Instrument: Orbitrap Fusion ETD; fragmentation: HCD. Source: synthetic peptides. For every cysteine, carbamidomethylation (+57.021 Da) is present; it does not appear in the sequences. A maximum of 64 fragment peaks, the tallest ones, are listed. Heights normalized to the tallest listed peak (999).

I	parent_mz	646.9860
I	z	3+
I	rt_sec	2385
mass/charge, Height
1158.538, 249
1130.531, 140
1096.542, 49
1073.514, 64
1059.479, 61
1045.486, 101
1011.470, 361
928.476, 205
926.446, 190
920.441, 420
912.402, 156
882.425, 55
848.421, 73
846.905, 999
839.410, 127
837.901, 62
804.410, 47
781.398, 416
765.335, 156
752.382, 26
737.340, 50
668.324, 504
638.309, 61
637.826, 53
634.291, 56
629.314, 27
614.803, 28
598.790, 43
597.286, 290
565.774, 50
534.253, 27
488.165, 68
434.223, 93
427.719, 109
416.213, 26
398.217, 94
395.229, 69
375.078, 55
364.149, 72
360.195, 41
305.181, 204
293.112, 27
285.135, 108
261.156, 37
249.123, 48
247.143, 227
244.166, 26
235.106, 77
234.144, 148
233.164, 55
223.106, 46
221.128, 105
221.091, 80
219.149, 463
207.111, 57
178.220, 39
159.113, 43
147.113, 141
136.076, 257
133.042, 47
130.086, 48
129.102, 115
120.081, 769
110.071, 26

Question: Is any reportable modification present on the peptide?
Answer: No modifications to list.

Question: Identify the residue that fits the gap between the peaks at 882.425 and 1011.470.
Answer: The gap equals 129.045 and corresponds to glutamate (E), which has a residue mass of 129.043.

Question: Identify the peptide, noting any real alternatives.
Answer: VFMARNYEFLAYEASK
Assignment confidence: very high

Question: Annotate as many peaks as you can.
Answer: 846.905 y(14)++ | 120.081 immonium F | 668.324 y(6)+ | 219.149 a(2)+ | 920.441 y(15)++ | 1011.470 b(8)+ | 597.286 y(5)+ | 136.076 immonium Y | 1158.538 b(9)+ | 247.143 b(2)+ | 928.476 y(8)+ | 305.181 y(3)+ | 234.144 y(2)+ | 147.113 y(1)+ | 1130.531 a(9)+ | 129.102 y(1)-H2O+ | 434.223 y(4)+ | 235.106 int(AY) | 364.149 int(AYE) | 837.901 y(14)-H2O++ | 207.111 int(AY-CO) | 882.425 b(7)+ | 233.164 int(FL-CO) | 130.086 y(1)-NH3+ | 261.156 int(FL) | 293.112 int(YE) | 416.213 y(4)-H2O+